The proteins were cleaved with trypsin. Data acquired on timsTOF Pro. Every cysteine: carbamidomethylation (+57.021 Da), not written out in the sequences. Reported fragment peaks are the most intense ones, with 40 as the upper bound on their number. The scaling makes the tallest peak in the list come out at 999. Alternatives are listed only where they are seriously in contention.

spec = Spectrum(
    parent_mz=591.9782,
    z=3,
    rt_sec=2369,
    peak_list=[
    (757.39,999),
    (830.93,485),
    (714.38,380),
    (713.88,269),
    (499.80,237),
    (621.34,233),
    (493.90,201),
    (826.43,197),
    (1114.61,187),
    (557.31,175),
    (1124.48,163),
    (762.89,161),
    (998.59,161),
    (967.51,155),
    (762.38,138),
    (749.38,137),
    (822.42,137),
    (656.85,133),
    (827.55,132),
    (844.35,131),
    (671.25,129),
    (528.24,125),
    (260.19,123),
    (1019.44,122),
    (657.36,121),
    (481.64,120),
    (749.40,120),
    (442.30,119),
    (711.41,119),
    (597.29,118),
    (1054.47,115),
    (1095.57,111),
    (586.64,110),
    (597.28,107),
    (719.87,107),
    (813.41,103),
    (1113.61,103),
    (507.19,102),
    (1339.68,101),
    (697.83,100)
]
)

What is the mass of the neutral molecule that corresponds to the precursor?
1772.913 Da; that is (m/z − 1.00728) times 3.

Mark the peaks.
260.19 [y2 +LK], 998.59 [y9], 499.80 [y9 2+], 1113.61 [y10 +D], 557.31 [y10 2+], 621.34 [y11 2+ +Q], 656.85 [y12 2+ +A], 713.88 [y13 2+ +N], 757.39 [y14 2+ +S], 830.93 [y15 2+ +F], 442.30 [y4-H2O], 822.42 [y15-NH3 2+], 714.38 [y13 2+ iso1]

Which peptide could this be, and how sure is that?
LFSNAQDGDRPLSILK
ID confidence: 99%

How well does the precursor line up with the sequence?
-16.5 ppm, based on a calculated m/z of 591.9880.

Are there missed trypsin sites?
Zero missed sites.

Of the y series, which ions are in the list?
y2, y9, y10, y11, y12, y13, y14 and y15.